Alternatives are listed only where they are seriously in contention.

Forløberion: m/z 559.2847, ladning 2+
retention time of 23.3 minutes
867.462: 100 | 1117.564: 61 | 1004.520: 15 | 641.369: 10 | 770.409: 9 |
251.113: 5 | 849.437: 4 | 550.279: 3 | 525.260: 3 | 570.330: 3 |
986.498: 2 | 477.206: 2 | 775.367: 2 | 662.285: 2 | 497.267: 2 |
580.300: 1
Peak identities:
- 251.113: b2
- 477.206: b4
- 525.260: int(PEANL)
- 550.279: prec-H2O^2
- 570.330: y5
- 641.369: y6
- 662.285: b6
- 770.409: y7
- 775.367: b7
- 867.462: y8
- 1004.520: y9
- 1117.564: prec
Best candidate: [+42.0106]-AHPEANLPAR (very high, 99%)
Calculated mass: 1116.5676 Da | Precursor error: -11.4 ppm | Bonds covered: 7 of 9 | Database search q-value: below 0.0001 | Protein: Transducin-like enhancer protein 6 (TLE6, A0AAA9ST08) | Location: 2-11 | Species: Bos taurus | Order taken from the database: P8-R10

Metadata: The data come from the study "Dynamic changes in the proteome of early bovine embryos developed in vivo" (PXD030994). This one is from Bos taurus. Conditions of this sample: strain: Holstein (donor dams); material: pooled embryos; setting: developed in vivo; time: 8-12 cell stage. The protein sample was treated with trypsin for digestion. Instrument of acquisition: timsTOF Pro.